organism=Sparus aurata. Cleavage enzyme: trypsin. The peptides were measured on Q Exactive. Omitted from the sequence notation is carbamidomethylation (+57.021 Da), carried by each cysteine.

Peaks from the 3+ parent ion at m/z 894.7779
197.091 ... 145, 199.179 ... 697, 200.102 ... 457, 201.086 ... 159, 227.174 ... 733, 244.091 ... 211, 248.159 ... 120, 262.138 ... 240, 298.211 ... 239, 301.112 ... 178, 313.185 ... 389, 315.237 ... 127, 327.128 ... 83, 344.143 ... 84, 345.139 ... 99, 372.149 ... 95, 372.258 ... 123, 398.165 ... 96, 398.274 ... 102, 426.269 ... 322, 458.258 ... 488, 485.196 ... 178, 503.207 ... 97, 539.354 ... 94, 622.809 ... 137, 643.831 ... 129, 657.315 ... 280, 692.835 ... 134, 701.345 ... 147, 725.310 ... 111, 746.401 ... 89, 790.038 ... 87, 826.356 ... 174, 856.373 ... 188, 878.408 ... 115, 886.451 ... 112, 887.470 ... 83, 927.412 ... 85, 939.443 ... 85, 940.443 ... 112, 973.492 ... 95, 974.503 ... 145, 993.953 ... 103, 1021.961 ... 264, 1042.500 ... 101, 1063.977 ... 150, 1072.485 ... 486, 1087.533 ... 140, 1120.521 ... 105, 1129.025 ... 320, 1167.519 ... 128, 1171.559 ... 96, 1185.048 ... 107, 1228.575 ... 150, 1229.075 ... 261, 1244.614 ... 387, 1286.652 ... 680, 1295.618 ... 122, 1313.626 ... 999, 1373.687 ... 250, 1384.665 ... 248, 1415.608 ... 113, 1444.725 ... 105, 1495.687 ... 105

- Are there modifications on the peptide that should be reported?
  None to report.

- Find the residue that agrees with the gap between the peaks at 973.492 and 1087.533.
  The residue matching the gap of 114.041 is asparagine (N), residue mass 114.043.

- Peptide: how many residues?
  It has 25 residues.

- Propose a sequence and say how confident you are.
  ILAQLTGTENEQAPENSGKNEPVDK (firm, 99%)

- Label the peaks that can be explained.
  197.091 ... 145 [?], 199.179 ... 697 [a(2)+], 200.102 ... 457 [internal-AQ], 201.086 ... 159 [?], 227.174 ... 733 [b(2)+], 244.091 ... 211 [internal-EN], 248.159 ... 120 [?], 262.138 ... 240 [y(2)+], 298.211 ... 239 [b(3)+], 301.112 ... 178 [?], 313.185 ... 389 [internal-LAQ], 315.237 ... 127 [?], 327.128 ... 83 [internal-TEN-H2O], 344.143 ... 84 [?], 345.139 ... 99 [internal-TEN], 372.149 ... 95 [internal-NEQ], 372.258 ... 123 [?], 398.165 ... 96 [?], 398.274 ... 102 [a(4)+], 426.269 ... 322 [b(4)+], 458.258 ... 488 [y(4)+], 485.196 ... 178 [internal-PENSG], 503.207 ... 97 [?], 539.354 ... 94 [b(5)+], 622.809 ... 137 [?], 643.831 ... 129 [?], 657.315 ... 280 [y(12)++], 692.835 ... 134 [y(13)++], 701.345 ... 147 [y(6)+], 725.310 ... 111 [?], 746.401 ... 89 [?], 790.038 ... 87 [?], 826.356 ... 174 [?], 856.373 ... 188 [?], 878.408 ... 115 [y(16)++], 886.451 ... 112 [y(8)+], 887.470 ... 83 [?], 927.412 ... 85 [?], 939.443 ... 85 [?], 940.443 ... 112 [?], 973.492 ... 95 [y(9)+], 974.503 ... 145 [?], 993.953 ... 103 [?], 1021.961 ... 264 [y(19)++], 1042.500 ... 101 [?], 1063.977 ... 150 [y(20)-NH3++], 1072.485 ... 486 [y(20)++], 1087.533 ... 140 [y(10)+], 1120.521 ... 105 [y(21)-NH3++], 1129.025 ... 320 [y(21)++], 1167.519 ... 128 [?], 1171.559 ... 96 [?], 1185.048 ... 107 [?], 1228.575 ... 150 [y(23)++], 1229.075 ... 261 [y(23)++ M+1], 1244.614 ... 387 [?], 1286.652 ... 680 [?], 1295.618 ... 122 [y(12)-H2O+], 1313.626 ... 999 [y(12)+], 1373.687 ... 250 [?], 1384.665 ... 248 [y(13)+], 1415.608 ... 113 [?], 1444.725 ... 105 [?], 1495.687 ... 105 [y(14)-NH3+]

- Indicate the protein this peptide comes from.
  PDZ and LIM domain 5b (PDLIM5, A0A671XU18), residues 309 to 333.

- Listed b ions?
  b2, b3, b4 and b5.